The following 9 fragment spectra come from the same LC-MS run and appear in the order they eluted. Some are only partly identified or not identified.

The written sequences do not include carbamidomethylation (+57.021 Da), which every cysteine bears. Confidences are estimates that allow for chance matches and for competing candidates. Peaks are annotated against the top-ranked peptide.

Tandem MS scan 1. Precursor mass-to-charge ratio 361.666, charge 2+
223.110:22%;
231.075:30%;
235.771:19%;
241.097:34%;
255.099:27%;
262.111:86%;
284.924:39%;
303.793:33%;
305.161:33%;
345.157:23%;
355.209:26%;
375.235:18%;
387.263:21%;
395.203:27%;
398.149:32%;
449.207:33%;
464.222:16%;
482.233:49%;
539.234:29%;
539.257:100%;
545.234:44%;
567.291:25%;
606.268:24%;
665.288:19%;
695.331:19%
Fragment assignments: y(4)+ (464.222) | b(4)-H2O+ (241.097)
Peptide matches:
* SGGGSMAR | 0.60
Precursor neutral mass: 721.317 Da

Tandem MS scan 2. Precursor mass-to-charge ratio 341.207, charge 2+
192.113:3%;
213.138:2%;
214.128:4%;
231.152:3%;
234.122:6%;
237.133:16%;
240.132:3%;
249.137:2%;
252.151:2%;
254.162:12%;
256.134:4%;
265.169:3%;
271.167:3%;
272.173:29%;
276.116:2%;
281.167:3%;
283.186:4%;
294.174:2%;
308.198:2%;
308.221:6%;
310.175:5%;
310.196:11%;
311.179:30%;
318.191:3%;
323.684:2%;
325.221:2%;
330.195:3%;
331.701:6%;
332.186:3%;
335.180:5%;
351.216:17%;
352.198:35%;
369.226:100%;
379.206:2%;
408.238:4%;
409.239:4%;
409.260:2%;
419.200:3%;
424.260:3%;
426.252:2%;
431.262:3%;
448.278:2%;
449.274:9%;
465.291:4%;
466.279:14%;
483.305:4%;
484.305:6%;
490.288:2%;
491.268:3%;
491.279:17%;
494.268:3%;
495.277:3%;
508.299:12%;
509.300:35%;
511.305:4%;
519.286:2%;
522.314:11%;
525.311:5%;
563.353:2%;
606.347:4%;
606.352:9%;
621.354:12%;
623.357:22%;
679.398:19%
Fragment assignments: nothing assigned
Peptide matches: unknown
Precursor neutral mass: 680.399 Da

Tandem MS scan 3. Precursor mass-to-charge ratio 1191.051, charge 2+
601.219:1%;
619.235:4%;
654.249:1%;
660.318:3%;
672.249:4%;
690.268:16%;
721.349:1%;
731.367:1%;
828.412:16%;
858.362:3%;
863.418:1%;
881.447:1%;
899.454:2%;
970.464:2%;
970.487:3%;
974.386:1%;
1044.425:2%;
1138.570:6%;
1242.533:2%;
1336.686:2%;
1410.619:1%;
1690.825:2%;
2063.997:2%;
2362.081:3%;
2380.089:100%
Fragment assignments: nothing assigned
Peptide matches: not identified
Precursor neutral mass: 2380.087 Da

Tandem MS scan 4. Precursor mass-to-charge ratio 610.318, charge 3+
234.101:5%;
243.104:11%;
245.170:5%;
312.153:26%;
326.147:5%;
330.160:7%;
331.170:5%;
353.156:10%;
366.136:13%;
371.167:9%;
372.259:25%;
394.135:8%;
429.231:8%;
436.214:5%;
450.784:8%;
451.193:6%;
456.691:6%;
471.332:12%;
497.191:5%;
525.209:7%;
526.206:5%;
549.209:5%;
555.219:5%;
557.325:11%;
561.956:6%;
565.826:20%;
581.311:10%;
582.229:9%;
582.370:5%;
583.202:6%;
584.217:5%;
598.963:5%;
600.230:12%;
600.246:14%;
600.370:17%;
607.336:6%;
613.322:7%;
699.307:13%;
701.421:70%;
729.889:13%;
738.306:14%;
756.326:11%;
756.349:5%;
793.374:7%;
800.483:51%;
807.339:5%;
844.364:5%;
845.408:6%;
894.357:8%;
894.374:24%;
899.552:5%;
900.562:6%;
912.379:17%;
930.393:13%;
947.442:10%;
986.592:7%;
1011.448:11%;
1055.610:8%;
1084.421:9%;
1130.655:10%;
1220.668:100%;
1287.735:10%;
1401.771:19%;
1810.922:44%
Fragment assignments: nothing assigned
Peptide matches: unassigned
Precursor neutral mass: 1827.932 Da

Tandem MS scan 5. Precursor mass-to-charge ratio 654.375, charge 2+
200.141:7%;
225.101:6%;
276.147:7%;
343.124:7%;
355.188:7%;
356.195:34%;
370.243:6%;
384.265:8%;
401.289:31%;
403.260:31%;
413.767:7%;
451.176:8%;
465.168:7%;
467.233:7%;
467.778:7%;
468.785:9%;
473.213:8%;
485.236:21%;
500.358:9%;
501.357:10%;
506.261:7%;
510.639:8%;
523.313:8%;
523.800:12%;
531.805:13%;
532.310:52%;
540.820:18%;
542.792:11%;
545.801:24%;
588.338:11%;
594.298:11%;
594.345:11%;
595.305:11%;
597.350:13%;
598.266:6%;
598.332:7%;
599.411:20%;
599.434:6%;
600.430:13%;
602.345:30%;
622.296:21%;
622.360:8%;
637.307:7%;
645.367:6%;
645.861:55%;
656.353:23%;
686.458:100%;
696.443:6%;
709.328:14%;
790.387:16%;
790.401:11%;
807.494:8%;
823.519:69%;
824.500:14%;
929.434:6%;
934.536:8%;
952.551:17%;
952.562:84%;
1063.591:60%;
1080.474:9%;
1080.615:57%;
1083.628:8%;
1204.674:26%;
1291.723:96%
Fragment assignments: nothing assigned
Peptide matches: none found
Precursor neutral mass: 1306.735 Da

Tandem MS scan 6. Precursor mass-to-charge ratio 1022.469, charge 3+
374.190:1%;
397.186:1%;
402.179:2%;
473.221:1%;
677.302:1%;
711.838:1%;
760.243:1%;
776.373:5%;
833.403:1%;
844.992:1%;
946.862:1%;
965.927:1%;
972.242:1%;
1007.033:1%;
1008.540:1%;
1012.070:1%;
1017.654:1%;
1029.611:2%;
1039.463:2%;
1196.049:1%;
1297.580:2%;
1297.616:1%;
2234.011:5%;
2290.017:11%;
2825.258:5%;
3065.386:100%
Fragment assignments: nothing assigned
Peptide matches: unassigned
Precursor neutral mass: 3064.385 Da

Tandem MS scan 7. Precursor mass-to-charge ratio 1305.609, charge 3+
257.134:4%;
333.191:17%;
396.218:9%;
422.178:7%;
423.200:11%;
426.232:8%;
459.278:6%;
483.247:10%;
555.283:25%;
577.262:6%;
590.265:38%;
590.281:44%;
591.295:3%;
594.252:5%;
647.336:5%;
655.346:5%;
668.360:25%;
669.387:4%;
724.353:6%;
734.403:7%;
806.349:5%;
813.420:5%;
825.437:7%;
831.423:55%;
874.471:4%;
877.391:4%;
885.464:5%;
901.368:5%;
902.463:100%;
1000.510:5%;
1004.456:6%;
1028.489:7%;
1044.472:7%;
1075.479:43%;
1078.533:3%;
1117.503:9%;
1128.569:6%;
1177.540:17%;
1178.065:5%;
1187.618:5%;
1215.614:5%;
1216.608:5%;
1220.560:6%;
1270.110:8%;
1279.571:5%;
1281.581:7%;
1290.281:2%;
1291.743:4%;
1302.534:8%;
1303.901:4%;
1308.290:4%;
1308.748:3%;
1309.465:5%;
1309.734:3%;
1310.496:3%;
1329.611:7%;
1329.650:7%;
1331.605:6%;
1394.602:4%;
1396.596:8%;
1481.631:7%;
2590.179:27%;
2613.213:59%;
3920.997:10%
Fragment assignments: nothing assigned
Peptide matches: no reliable match
Precursor neutral mass: 3913.805 Da
Seems to contain ions of: APSIGELYAPQSNGFPTATDPCSAR, charge 2, m/z 1304.11; its peaks: b(5)+ (426.232) | b(7)+ (668.360) | y(7)+ (806.349) | b(8)+ (831.423) | b(9)+ (902.463) | y(10)+ (1075.479) | y(12)+ (1279.571)

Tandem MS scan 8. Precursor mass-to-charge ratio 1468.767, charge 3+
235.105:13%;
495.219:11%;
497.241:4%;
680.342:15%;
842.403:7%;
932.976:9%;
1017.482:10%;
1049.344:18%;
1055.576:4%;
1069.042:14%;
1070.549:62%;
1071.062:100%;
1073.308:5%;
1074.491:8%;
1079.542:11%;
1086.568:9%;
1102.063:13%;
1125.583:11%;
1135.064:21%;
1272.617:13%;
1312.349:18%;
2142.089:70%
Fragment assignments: nothing assigned
Peptide matches: unidentified
Precursor neutral mass: 4403.279 Da

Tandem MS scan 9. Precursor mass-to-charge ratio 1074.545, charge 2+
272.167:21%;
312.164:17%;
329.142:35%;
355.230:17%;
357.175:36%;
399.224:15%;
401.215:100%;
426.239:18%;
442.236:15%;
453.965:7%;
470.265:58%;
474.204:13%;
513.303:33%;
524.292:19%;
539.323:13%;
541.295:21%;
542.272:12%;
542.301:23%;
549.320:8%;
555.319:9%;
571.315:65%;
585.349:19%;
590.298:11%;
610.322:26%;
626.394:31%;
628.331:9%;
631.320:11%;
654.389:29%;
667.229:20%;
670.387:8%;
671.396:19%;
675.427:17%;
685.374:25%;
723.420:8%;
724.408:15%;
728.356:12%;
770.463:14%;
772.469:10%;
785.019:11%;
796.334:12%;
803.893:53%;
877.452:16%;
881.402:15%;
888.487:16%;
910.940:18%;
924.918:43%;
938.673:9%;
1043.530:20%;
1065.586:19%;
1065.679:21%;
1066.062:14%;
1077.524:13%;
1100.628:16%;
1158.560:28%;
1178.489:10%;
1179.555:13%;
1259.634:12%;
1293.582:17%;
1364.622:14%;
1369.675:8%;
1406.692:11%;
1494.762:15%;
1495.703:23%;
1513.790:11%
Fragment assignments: nothing assigned
Peptide matches: unassigned
Precursor neutral mass: 2147.075 Da
Seems to contain ions of: LVADAAISFTDNCVVGIEPR, charge 2, m/z 1074.04; its peaks: b(4)+ (399.224) | y(3)+ (401.215) | b(5)+ (470.265) | b(6)+ (541.295) | y(5)+ (571.315) | y(6)+ (670.387) | b(9)+ (888.487) | y(9)+ (1043.530) | y(10)+ (1158.560)

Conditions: Sample organism: Caulobacter vibrioides NA1000. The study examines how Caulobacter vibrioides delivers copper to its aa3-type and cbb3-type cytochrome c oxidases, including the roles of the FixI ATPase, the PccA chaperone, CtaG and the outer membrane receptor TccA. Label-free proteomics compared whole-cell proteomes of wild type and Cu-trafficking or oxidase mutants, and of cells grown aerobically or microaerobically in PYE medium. Experimental condition: strain: NA1000; material: whole cells. Protein cleavage by trypsin. The mass spectrometer was timsTOF Pro.